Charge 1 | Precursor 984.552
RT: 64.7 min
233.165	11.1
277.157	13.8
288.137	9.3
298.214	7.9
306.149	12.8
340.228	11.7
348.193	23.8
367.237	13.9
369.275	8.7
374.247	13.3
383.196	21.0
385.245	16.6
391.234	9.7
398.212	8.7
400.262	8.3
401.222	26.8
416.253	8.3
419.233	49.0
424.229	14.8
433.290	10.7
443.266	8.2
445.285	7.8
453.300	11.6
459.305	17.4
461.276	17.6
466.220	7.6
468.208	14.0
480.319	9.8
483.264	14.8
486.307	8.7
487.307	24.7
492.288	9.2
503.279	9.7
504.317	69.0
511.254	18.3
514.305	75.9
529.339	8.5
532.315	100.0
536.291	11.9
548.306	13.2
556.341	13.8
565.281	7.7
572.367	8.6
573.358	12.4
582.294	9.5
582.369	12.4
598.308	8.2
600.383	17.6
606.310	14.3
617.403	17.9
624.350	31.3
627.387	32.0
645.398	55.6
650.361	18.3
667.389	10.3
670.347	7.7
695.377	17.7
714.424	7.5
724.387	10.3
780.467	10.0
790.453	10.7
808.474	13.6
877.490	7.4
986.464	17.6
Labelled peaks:
298.214,b3+
385.245,b4+
532.315,b5+
645.398,b6+
808.474,b7+
582.294,y5-H2O+
367.237,b4-H2O+
514.305,b5-H2O+
627.387,b6-H2O+
790.453,b7-H2O+
877.490,b8-H2O+
504.317,a5+
617.403,a6+
780.467,a7+
288.137,internal ASF-H2O
306.149,internal ASF
348.193,internal SFL
419.233,internal LASF
424.229,internal FLY
511.254,internal SFLY
Candidate: LLASFLYSA (99%)
Modifications: none
Bond coverage: 5 of 8
Measured neutral mass: 983.545 Da

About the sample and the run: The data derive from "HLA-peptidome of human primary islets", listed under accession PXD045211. Material from Homo sapiens was analysed. Sample conditions: material: pancreatic islets; clinical group: non-diabetic donor; treatment: none (untreated); extract: HLA class I-bound peptides (W6/32 immunoprecipitation). These are peptides measured without any protease digest. Spectra from timsTOF SCP.